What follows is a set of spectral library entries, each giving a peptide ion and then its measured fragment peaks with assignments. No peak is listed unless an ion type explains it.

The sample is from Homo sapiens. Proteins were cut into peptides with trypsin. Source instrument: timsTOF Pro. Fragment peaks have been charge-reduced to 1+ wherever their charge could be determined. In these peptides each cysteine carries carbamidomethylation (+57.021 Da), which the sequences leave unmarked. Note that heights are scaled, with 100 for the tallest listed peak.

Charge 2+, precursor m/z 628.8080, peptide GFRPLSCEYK
310.174,4.2 (y2)
361.197,1.7 (b3)
439.217,2.0 (y3)
448.714,1.2 (y7²⁺)
619.808,1.4 (p-H2O²⁺)
620.298,2.9 (p-NH3²⁺)
658.376,1.3 (b6)
686.284,1.3 (y5)
790.402,2.0 (a7)
818.396,2.9 (b7)
896.419,4.6 (y7)
919.439,2.4 (a8)
947.441,15.6 (b8)
1052.512,1.2 (y8)
1092.484,1.1 (b9-H2O)
1110.499,1.1 (b9)
1256.609,100.0 (p)
Posterior probability: 99%